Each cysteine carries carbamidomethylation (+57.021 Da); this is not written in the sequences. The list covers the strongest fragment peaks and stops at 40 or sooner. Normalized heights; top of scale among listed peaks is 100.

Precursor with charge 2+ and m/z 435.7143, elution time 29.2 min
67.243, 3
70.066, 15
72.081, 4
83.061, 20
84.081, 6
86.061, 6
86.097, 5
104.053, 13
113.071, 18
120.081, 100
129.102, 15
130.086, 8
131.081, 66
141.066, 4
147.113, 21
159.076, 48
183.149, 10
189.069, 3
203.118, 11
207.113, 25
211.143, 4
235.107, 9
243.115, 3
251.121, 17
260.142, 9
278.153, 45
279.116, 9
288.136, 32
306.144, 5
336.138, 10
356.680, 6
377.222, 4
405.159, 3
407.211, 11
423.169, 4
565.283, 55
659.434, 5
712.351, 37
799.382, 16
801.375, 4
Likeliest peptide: ASFMGVMK
Posterior probability: 0.99
Mods: none | Calculated monoisotopic mass: 869.4139 Da | Intensity explained: 83% | Cleavages seen: 6 of 7 | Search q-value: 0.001 | Measured neutral mass: 869.414 Da
Marked peaks: 147.113: y1 +K, 278.153: y2 +M, 377.222: y3 +V, 565.283: y5 +MG, 712.351: y6 +F, 356.680: y6^2, 799.382: y7 +S, 159.076: b2 +AS, 306.144: b3 +F, 129.102: y1-H2O, 130.086: y1-NH3, 260.142: y2-H2O, 141.066: b2-H2O, 288.136: b3-H2O, 131.081: a2, 189.069: int. MG, 207.113: int. SF-CO, 235.107: int. SF, 251.121: int. FM-CO, 279.116: int. FM, 336.138: int. FMG, 423.169: int. SFMG, 72.081: immonium V, 84.081: immonium K-NH3, 104.053: immonium M, 120.081: immonium F

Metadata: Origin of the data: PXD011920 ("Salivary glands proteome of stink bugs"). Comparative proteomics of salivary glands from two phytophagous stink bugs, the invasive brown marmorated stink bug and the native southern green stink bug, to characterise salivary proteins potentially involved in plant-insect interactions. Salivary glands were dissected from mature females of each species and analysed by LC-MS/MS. The sample: material: salivary glands (mature females); extract: soluble protein, trypsin digest. Digested with trypsin. Instrument: Q Exactive Plus.